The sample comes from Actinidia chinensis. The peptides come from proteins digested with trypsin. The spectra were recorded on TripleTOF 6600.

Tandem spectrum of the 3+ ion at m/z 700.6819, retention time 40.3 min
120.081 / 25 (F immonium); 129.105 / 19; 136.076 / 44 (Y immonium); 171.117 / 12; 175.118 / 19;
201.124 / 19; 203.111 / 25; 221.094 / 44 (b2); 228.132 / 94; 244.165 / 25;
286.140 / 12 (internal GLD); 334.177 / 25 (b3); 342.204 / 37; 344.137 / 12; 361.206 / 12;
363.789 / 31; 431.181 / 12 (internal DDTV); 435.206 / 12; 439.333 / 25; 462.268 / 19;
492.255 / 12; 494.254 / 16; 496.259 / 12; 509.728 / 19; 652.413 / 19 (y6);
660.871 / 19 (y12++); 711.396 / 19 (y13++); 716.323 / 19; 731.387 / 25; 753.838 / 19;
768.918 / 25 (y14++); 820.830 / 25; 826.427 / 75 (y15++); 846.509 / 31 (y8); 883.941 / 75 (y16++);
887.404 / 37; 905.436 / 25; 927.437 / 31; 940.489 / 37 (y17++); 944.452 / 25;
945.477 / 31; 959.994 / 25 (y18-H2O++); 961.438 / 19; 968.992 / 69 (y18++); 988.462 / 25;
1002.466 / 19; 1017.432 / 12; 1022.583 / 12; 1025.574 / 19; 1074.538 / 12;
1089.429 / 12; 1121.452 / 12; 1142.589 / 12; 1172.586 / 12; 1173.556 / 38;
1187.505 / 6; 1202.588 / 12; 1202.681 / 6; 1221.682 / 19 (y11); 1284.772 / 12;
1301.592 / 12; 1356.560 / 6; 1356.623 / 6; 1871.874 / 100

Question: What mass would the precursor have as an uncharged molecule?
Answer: (m/z − 1.00728) × 3 = 2099.024 Da.

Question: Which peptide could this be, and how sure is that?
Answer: YGLDDDTVDFIGHALALHK (confidence 0.99)

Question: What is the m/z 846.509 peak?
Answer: The m/z 846.509 peak is y8, meaning the last 8 residues (GHALALHK), charge 1+.

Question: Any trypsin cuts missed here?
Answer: It has none.

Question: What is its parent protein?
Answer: Guanosine nucleotide diphosphate dissociation inhibitor (CEY00_Acc05396, A0A2R6RJ37), residues 174 to 192; the same sequence is also encoded elsewhere (other genes: 1).